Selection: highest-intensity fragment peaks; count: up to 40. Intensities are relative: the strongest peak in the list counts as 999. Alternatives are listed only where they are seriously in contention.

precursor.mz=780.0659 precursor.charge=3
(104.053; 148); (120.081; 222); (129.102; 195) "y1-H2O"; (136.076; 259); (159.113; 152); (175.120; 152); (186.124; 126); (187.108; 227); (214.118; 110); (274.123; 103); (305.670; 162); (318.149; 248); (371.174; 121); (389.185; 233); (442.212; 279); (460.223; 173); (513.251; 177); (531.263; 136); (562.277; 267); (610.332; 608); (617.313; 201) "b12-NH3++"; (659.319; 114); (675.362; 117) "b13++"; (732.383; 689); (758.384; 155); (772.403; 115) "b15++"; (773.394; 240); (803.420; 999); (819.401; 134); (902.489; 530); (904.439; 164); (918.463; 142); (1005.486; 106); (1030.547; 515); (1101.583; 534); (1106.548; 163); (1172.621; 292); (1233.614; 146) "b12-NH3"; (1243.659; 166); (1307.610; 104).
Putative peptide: GPKVDIDVPDVDVHGPDWHLK (0.60)
Measured neutral mass: 2337.176 Da
Likely also present: SVMAAAQVAGLNC(+57.02)LR [z=2] - y1 175.120, b2 187.108, b3 318.149, b4 389.185, b5 460.223, b6 531.263, y4 562.277, b7 659.319, y6 732.383, b8 758.384, y7 803.420, y8 902.489, y9 1030.547, y10 1101.583, y11 1172.621, y12 1243.659

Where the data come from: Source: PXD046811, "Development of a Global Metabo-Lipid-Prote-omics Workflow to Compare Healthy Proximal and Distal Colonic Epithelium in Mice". Sample: Mus musculus. Conditions of this sample: genotype: wild type; health: healthy. The digesting enzyme was trypsin. Setup: Q Exactive HF-X, HCD.